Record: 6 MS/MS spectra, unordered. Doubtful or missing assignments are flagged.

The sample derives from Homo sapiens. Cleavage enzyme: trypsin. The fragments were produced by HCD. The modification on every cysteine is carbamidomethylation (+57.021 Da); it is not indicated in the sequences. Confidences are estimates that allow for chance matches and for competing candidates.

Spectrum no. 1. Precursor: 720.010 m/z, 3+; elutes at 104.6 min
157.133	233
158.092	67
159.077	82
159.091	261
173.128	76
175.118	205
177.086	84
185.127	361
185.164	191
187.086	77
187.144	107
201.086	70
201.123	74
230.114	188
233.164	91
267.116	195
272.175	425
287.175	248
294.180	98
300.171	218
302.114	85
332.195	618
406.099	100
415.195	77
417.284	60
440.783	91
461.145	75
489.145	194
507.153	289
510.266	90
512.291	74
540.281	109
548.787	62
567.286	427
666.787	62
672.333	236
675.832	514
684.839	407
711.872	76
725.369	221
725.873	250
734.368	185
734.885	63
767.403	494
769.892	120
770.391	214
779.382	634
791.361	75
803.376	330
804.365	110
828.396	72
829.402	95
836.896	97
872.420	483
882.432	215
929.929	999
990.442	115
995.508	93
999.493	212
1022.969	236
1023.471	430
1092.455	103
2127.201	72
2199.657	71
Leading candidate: IWDAN[Deamidated]GSRDFLDSLGFSTR (very strong)
Peak annotations: y1+ 175.118, y4+ 510.266, y5+ 567.286, y7+ 767.403, y8+ 882.432, y9+ 995.508, y14++ 779.382, y15++ 836.896, y16++ 872.420, y17++ 929.929, y18++ 1022.969, b2+ 300.171, b3+ 415.195, y1-NH3+ 158.092, a2+ 272.175, int. SL-CO 173.128, int. SL 201.123, int. WD 302.114, W immonium 159.091, y18++ M+1 1023.471

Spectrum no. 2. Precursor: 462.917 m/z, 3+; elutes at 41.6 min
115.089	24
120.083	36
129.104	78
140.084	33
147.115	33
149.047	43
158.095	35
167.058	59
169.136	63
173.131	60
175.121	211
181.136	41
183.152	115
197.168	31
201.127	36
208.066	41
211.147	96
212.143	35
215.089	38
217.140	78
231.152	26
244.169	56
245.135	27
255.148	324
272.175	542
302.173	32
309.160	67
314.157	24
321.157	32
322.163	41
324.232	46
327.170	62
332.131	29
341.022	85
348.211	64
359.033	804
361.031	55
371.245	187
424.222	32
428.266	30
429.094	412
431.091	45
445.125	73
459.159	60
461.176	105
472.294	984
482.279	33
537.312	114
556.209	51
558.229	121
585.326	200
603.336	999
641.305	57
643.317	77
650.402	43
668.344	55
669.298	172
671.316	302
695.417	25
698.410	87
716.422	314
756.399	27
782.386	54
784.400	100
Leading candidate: [Carbamyl]-KCEPIIMTVPR (strong)
Peak annotations: y1+ 175.121, y2+ 272.175, y3+ 371.245, y4+ 472.294, y5+ 603.336, y5++ 302.173, y6+ 716.422, y1-NH3+ 158.095, y2-NH3+ 255.148, y5-H2O+ 585.326, y6-H2O+ 698.410, int. TV-CO 173.131, int. PI-CO 183.152, int. TV 201.127, int. PI 211.147, int. IM-CO 217.140, int. IM 245.135, int. PII 324.232

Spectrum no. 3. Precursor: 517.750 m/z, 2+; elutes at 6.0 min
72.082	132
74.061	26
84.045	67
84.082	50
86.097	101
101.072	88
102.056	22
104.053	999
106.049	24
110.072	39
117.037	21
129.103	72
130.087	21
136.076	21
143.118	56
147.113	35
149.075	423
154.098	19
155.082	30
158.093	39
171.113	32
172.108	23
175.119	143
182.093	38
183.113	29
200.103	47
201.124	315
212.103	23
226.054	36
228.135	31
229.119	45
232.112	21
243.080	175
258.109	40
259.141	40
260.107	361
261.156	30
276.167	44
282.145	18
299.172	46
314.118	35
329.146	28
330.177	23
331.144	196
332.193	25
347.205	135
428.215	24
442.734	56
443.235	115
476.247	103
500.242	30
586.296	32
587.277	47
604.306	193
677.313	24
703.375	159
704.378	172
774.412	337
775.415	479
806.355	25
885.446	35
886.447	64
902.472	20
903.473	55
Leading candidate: MQAVQEATR via the M+1 peak (strong)
Peak annotations: y1+ 175.119, y2+ 276.167, y3+ 347.205, y4+ 476.247, y5+ 604.306, y6+ 703.375, y7+ 774.412, y8+ 902.472, b2+ 260.107, b3+ 331.144, y1-NH3+ 158.093, y2-NH3+ 259.141, y3-NH3+ 330.177, y5-H2O+ 586.296, y5-NH3+ 587.277, y8-NH3+ 885.446, y8-H2O++ 442.734, b2-NH3+ 243.080, b3-NH3+ 314.118, a2+ 232.112, int. AV-CO 143.118, int. AV 171.113, int. QA-CO 172.108, int. QA 200.103, int. VQ 228.135, int. QE 258.109, int. QAV 299.172, int. QEA 329.146, int. AVQE 428.215, V immonium 72.082, T immonium 74.061, E-H2O immonium 84.045, Q immonium 101.072, E immonium 102.056, M immonium 104.053, y8-H2O++ M+1 443.235, y6+ M+1 704.378, y7+ M+1 775.415, y8-NH3+ M+1 886.447, y8+ M+1 903.473

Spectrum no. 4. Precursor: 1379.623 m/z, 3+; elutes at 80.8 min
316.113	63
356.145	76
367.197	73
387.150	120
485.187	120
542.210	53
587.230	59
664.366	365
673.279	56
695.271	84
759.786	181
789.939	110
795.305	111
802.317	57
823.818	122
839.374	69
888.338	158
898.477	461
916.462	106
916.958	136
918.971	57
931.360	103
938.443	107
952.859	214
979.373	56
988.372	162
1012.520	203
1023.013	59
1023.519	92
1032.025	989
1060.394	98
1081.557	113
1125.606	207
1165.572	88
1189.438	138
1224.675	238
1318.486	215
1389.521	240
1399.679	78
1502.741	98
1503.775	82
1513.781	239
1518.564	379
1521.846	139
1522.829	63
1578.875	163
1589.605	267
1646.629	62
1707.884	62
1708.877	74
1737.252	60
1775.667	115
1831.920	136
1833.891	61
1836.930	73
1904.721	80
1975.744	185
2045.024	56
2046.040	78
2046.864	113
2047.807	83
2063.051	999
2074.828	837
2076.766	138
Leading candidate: REEEEEEEEEAEAGEEAVPEEEGPTVVLNPHPSLGYK (very strong)
Peak annotations: y3+ 367.197, y6+ 664.366, y8+ 898.477, y9+ 1012.520, y10+ 1125.606, y11+ 1224.675, y14+ 1521.846, y15+ 1578.875, y15++ 789.939, y16+ 1707.884, y17+ 1836.930, y17++ 918.971, y19+ 2063.051, y19++ 1032.025, y20++ 1081.557, b5+ 673.279, b6+ 802.317, b7+ 931.360, b8+ 1060.394, b9+ 1189.438, b10+ 1318.486, b11+ 1389.521, b11++ 695.271, b12+ 1518.564, b12++ 759.786, b13+ 1589.605, b13++ 795.305, b14+ 1646.629, b14++ 823.818, b15+ 1775.667, b15++ 888.338, b16+ 1904.721, b16++ 952.859, b17+ 1975.744, b17++ 988.372, b18+ 2074.828, b31++ 1737.252, y19-H2O+ 2045.024, y19-NH3+ 2046.040, y19-H2O++ 1023.013, y19-NH3++ 1023.519, b17-H2O++ 979.373, int. GEE 316.113, int. PEE 356.145, int. EAGE 387.150, int. PEEE 485.187, int. PEEEG 542.210, y16+ M+1 1708.877

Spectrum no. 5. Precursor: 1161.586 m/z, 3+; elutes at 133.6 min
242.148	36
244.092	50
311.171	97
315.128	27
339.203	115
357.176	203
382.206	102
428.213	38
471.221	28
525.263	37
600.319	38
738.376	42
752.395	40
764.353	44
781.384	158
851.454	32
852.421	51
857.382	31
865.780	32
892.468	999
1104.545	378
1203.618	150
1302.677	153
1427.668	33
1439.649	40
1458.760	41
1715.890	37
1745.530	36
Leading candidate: [Carbamyl]-ALQDPNVAAFMVEPIQGEAGVVVPDPGYLMGVR (strong)
Peak annotations: y8+ 892.468, y10+ 1104.545, y11+ 1203.618, y12+ 1302.677, y14+ 1458.760, y17+ 1715.890, b4+ 471.221, b7+ 781.384, b8+ 852.421, b7-NH3+ 764.353, int. LQ 242.148, int. QD 244.092, int. PNV 311.171, int. QGE 315.128, int. PIQ 339.203, int. LQD 357.176, int. PNVA 382.206, int. IQGE 428.213, int. PIQGE 525.263

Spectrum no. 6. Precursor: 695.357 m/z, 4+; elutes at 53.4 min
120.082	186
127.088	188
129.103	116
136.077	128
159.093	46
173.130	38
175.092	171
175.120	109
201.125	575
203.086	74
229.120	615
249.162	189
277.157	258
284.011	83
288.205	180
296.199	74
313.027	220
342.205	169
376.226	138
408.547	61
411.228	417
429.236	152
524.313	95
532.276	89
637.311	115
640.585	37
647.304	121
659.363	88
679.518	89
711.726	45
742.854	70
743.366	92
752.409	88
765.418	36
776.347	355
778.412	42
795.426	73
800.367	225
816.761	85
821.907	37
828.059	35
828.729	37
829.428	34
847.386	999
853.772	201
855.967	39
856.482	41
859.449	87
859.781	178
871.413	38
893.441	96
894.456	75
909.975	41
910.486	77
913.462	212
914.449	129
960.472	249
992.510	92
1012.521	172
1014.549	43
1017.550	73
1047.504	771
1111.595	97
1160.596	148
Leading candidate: AMQDAEVSKSDIGEVILVGGMTRM[Oxidation]PK (weak); alternatively AMQDAEVSKSDIGEVILVGGM[Oxidation]TRMPK (weak)
Peak annotations, assuming the first: y8+ 893.441, y9+ 992.510, y14++ 752.409, y17++ 909.975, y19++ 1017.550, y20+++ 711.726, y22+++ 778.412, y23+++ 816.761, y24+++ 859.449, b2+ 203.086, y1-H2O+ 129.103, a2+ 175.092, y24+++ M+1 859.781